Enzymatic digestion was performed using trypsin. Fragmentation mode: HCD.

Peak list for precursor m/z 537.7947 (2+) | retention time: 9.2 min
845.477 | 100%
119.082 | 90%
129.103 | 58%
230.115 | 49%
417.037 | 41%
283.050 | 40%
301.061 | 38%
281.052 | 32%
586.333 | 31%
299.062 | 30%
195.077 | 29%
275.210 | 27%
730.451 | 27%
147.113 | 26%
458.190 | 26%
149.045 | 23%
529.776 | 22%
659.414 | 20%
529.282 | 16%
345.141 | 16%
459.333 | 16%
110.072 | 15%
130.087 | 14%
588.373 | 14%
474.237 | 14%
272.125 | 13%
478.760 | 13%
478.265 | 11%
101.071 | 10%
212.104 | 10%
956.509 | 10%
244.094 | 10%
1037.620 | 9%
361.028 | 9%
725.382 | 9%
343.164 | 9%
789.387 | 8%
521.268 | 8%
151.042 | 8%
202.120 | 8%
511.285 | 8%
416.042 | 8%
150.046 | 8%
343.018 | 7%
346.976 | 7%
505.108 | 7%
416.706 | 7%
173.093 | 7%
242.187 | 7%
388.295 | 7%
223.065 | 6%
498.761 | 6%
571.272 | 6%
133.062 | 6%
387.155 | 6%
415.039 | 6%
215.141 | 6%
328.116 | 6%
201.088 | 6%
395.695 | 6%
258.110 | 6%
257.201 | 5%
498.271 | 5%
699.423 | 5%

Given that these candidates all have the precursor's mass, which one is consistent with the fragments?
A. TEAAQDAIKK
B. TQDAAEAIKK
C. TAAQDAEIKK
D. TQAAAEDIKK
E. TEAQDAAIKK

B: TQDAAEAIKK.

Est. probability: 99%
Peak labels: 147.113 -> y1, 275.210 -> y2, 388.295 -> y3, 459.333 -> y4, 588.373 -> y5, 659.414 -> y6, 730.451 -> y7, 845.477 -> y8, 230.115 -> b2, 345.141 -> b3, 129.103 -> y1-H2O, 130.087 -> y1-NH3, 257.201 -> y2-H2O, 956.509 -> y9-NH3, 478.265 -> y9-H2O++, 478.760 -> y9-NH3++, 212.104 -> b2-H2O, 328.116 -> b3-NH3, 202.120 -> a2, 529.282 -> prec-NH3++, 258.110 -> internal-DAA, 272.125 -> internal-AAE, 343.164 -> internal-AAEA, 387.155 -> internal-DAAE, 101.071 -> imm Q